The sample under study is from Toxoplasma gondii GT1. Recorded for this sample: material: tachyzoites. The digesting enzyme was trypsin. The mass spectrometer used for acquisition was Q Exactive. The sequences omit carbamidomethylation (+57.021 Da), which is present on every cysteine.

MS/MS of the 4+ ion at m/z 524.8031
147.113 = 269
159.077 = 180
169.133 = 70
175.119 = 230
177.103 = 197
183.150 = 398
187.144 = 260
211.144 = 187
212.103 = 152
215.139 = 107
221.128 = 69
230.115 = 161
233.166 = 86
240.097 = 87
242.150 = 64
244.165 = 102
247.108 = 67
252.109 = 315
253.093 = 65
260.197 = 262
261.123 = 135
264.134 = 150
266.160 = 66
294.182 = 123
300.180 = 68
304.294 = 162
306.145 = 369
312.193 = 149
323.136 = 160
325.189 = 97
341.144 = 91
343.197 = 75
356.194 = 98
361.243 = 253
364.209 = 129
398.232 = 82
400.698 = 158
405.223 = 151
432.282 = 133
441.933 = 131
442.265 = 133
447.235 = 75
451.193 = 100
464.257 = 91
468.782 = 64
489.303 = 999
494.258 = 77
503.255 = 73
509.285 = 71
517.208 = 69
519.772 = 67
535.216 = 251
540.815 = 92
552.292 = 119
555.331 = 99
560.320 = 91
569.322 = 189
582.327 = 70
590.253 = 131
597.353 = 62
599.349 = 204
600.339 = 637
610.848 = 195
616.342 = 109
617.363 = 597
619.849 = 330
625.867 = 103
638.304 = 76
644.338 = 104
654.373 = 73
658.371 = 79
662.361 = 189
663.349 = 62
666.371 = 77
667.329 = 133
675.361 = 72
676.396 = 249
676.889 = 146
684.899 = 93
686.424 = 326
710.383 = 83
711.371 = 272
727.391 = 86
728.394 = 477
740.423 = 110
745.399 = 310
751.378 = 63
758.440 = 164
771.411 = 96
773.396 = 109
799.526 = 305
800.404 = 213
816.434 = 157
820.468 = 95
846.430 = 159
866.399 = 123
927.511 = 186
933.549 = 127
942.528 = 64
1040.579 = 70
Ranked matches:
1. TGFLKDHKPITLQQGATLK (prob. 99%)
Modified residues: none | Formula: C95H158N26O27 | Share of listed intensity explained: 43% | Backbone bonds with an ion: 12 of 18 | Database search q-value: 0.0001 | Source protein: Pyruvate kinase (TGGT1_256760, A0A125YPV3) | Location: 129-147 | Protein's organism: Toxoplasma gondii | Precursor neutral mass: 2095.183 Da | Residues the ladder does not order: T1-G2, L4-K8, P9-I10
Fragment assignments:
147.113 y1
159.077 b2
212.103 int(GAT-18)
230.115 int(GAT)
260.197 y2
294.182 int(PIT-18)
300.180 y6-18^2+
306.145 b3
312.193 int(PIT)
325.189 int(TLQ-18)
343.197 int(TLQ)
361.243 y3
364.209 y7-18^2+
432.282 y4
464.257 b8^2+
489.303 y5
509.285 int(KDHK)
560.320 b10-18^2+
569.322 b10^2+
599.349 y6-18
600.339 y6-17
610.848 b11-18^2+
617.363 y6
619.849 b11^2+
644.338 b6-18
676.396 b12^2+
728.394 y7-17
740.423 b13^2+
927.511 b8
942.528 y9-17